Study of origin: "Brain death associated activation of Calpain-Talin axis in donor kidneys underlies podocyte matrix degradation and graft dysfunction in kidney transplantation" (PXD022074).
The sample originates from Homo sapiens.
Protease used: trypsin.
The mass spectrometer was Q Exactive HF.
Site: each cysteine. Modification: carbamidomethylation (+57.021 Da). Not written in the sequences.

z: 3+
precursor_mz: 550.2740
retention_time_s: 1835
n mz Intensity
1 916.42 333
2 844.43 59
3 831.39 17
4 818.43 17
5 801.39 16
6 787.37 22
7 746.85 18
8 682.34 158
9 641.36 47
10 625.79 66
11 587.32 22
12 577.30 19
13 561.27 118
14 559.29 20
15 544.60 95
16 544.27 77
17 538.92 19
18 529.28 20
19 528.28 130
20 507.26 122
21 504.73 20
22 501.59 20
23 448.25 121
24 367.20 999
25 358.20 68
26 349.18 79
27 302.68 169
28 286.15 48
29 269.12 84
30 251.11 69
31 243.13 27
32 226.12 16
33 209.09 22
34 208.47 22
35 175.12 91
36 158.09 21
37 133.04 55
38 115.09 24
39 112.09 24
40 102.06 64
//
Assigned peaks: y1 175.12; y3 349.18; y4 448.25; y5^2 302.68; y6^2 367.20; y8^2 504.73; y9^2 561.27; y10^2 625.79; y11^2 682.34; y12^3 507.26; b2 286.15; b4 528.28; b5 641.36; b6 801.39; b7 916.42; y1-NH3 158.09; y5-NH3 587.32; y6-H2O^2 358.20; y7-NH3 831.39; b2-NH3 269.12; a1 102.06; precursor-H2O^3 544.27; precursor-NH3^3 544.60; internal-LE 243.13; R-NH3 immonium 112.09; C(cam) immonium 133.04
Likeliest peptide: ERLELCDERVSSR (99%)
Mods: only the fixed ones | Chemical formula: C65H113N23O25S | Matched intensity: 89% | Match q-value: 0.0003 | From protein: Cytochrome b-c1 complex subunit 6, mitochondrial (UQCRH, P07919) | Species: Homo sapiens | Measured neutral mass: 1647.800 Da